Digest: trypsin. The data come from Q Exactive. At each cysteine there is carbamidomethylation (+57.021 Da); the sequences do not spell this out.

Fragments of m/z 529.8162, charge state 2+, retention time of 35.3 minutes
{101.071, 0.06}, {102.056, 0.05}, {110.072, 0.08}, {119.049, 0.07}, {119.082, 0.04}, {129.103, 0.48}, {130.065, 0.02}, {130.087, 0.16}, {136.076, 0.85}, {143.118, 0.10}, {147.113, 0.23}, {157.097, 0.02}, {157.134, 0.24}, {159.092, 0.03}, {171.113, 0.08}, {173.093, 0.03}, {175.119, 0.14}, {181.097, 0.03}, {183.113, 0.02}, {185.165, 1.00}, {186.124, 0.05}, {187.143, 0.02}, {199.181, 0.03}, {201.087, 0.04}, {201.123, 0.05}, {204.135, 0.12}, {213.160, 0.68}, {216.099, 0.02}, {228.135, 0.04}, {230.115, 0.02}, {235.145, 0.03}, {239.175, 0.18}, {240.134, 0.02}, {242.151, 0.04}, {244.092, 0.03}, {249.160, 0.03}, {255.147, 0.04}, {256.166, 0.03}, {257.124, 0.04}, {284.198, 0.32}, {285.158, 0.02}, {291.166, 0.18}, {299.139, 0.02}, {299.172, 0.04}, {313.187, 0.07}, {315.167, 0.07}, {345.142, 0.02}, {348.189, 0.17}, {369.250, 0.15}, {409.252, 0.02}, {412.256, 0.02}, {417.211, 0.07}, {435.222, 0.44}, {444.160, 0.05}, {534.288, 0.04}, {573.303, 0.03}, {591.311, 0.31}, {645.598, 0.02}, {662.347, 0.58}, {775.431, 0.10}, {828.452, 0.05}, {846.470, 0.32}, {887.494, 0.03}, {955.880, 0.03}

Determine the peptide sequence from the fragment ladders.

Precursor m/z 529.8162, charge 2+, neutral mass 1057.618 Da.

y series | from C-terminus | start H2O + H+ (19.018):
y1 147.113: +128.095 = K
y2 204.135: +57.022 = G
y3 291.166: +87.031 = S
y4 348.189: +57.023 = G
y5 435.222: +87.033 = S
y6 534.288: +99.066 = V
y7 591.311: +57.023 = G
y8 662.347: +71.036 = A
y9 775.431: +113.084 = L/I
y10 846.470: +71.039 = A
MH+ - last y ion: 212.16 = a gap, perhaps L/I + V

The b-ion series, read from the N-terminus, with a start of 1.007 (one proton):
b2 213.160: +212.153 = a gap, perhaps L/I + V
b3 284.198: +71.038 = A

These steps get as far as [gap 212.153]ALAGVSGSGK, leaving the gaps open. L = Leu or Ile.

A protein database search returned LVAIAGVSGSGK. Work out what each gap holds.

LV accounts for the 212.153 gap (calc. 212.152).
The whole peptide comes to 1057.613 Da, against 1057.618 measured.

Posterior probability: 0.99
Labelled peaks: 147.113 [y1]; 204.135 [y2]; 291.166 [y3]; 348.189 [y4]; 435.222 [y5]; 534.288 [y6]; 591.311 [y7]; 662.347 [y8]; 775.431 [y9]; 846.470 [y10]; 213.160 [b2]; 284.198 [b3]; 129.103 [y1-H2O]; 130.087 [y1-NH3]; 186.124 [y2-H2O]; 417.211 [y5-H2O]; 573.303 [y7-H2O]; 828.452 [y10-H2O]; 185.165 [a2]; 143.118 [int VA-CO]; 157.097 [int GV]; 171.113 [int VA]; 228.135 [int AGV]; 242.151 [int IAG]; 256.166 [int AIA]; 313.187 [int AIAG]; 315.167 [int AGVS]